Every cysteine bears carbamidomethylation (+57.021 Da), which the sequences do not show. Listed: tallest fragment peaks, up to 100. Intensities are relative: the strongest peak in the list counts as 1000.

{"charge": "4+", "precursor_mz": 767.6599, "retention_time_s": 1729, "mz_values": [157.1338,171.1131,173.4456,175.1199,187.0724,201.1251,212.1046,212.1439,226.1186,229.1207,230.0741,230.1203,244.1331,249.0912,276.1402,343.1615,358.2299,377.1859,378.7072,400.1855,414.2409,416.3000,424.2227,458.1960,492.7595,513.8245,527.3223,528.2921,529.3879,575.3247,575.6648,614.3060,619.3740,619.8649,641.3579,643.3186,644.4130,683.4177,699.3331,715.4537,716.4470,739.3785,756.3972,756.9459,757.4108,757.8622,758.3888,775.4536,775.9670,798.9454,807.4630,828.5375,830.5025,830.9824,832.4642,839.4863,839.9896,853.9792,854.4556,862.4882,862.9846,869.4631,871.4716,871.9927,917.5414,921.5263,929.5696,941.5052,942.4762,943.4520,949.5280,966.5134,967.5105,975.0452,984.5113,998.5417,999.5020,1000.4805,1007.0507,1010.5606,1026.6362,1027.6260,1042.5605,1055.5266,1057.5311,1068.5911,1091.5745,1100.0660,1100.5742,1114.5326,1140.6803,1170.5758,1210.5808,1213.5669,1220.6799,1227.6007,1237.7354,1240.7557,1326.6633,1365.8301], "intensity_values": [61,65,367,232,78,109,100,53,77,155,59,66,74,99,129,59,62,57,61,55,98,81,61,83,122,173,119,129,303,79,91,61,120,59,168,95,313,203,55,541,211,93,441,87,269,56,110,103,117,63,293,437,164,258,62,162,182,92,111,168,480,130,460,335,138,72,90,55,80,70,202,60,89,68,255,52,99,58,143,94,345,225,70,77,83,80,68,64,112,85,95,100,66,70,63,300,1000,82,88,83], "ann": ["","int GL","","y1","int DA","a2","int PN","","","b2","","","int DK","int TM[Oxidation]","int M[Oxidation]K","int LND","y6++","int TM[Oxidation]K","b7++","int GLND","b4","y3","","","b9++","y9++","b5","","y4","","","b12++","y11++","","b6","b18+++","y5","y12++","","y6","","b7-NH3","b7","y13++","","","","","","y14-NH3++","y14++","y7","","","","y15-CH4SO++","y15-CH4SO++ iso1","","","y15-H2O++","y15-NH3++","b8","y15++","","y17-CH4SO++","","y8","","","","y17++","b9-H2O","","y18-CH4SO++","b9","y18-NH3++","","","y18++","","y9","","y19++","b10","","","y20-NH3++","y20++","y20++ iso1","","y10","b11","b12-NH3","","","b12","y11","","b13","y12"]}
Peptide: IDKGLNDLDADGVQTM[Oxidation]KPNPTLADLLKR
Confidence in the match: very strong
Other candidates: none
Mods: oxidation on M16
Elemental formula: C131H223N37O45S
Calculated monoisotopic mass: 3066.6019 Da
Precursor error: +2.8 ppm
Backbone bonds with an ion: 24 of 27
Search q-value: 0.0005
Taxon: Fusobacterium nucleatum
Neutral mass: 3066.610 Da
Residues the ladder does not order: I1-D2, K3-G4, L26-K27

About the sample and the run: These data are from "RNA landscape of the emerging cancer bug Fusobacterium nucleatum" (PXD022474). Sample from Fusobacterium nucleatum subsp. nucleatum ATCC 23726. Experimental condition: strain: ATCC 23726. Proteins were digested with trypsin. Precursors were fragmented using HCD; instrument: Orbitrap Fusion.